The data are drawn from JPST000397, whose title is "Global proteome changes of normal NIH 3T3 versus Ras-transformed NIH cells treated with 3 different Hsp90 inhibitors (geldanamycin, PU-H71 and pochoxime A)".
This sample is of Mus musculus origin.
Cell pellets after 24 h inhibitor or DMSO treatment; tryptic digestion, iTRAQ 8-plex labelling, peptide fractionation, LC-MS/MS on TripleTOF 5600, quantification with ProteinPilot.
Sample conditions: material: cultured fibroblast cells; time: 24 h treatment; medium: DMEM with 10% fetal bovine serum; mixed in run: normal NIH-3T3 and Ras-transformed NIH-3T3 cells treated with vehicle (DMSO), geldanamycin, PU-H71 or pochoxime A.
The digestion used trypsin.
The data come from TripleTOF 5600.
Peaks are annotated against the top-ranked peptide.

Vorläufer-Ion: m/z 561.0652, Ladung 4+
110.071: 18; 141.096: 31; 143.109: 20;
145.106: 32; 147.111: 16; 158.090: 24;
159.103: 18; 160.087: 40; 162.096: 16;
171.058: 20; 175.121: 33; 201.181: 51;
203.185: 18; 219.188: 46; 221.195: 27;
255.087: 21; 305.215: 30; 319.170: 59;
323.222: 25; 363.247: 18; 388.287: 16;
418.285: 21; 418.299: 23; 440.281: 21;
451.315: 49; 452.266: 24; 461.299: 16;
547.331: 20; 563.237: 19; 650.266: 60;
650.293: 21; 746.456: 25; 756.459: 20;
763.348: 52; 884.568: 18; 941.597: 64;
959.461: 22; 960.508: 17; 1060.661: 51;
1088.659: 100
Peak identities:
y1 +R	175.121
y3 +GS	319.170
y3++	160.087
y5 +ED	563.237
y6 +S	650.266
y7 +L	763.348
y9 +PV	959.461
b2 +(+304.21)-FK(+304.21)	884.568
b3 +G	941.597
b4 +F	1088.659
y1-NH3	158.090
a4	1060.661
Ranked matches:
1) (+304.21)-FK(+304.21)GFPPPVLSEDGSR (prob. 99%)
Cleavages seen: 9 of 14; Organism: Mus musculus; Stretches of unproven order: F1-K2, P7-V8, E11-D12, G13-S14